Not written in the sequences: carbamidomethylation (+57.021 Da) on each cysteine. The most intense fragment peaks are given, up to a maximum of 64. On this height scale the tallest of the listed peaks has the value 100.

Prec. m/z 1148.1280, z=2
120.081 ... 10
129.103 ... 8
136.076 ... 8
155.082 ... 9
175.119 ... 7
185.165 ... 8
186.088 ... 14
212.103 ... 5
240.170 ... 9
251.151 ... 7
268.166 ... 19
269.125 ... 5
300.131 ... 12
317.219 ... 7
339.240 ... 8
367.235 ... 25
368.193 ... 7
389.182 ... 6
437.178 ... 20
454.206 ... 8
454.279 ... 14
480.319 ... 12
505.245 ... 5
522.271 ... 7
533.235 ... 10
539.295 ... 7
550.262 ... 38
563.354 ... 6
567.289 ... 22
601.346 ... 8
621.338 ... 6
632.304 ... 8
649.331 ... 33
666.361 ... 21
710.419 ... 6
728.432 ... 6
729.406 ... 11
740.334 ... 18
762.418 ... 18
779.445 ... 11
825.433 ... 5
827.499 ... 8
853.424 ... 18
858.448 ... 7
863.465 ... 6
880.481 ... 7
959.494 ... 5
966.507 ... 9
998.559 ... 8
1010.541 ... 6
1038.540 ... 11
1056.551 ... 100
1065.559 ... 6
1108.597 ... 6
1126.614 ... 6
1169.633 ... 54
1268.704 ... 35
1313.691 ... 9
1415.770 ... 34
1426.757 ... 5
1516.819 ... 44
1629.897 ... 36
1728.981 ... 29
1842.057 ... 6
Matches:
1. ANNPGIVLTFVLPTEQFHLGK, 98%
Modified residues: none
Monoisotopic mass: 2294.2423 Da
Cleavages seen: 16 of 20
Organism: Homo sapiens
Measured neutral mass: 2294.241 Da
Residues whose order the peaks leave open: A1-N2, P4-G5, L19-K21
Ion assignments: 120.08 -> F immonium; 129.10 -> y1-18; 155.08 -> internal PG; 186.09 -> b2; 212.10 -> internal NP; 251.15 -> internal HL; 268.17 -> internal PGI; 269.13 -> internal NPG; 300.13 -> b3; 317.22 -> y3; 367.24 -> internal PGIV; 437.18 -> b5-17; 454.21 -> b5; 454.28 -> y4; 480.32 -> internal PGIVL; 539.30 -> a6; 550.26 -> b6-17; 567.29 -> b6; 601.35 -> y5; 649.33 -> b7-17; 666.36 -> b7; 729.41 -> y6; 740.33 -> internal PTEQFH; 762.42 -> b8-17; 779.45 -> b8; 858.45 -> y7; 863.47 -> b9-17; 959.49 -> y8; 1010.54 -> b10-17; 1038.54 -> y9-18; 1056.55 -> y9; 1169.63 -> y10; 1268.70 -> y11; 1415.77 -> y12; 1516.82 -> y13; 1629.90 -> y14; 1728.98 -> y15; 1842.06 -> y16

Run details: This sample is of Homo sapiens origin. Cleaved with trypsin. Fragmentation = HCD.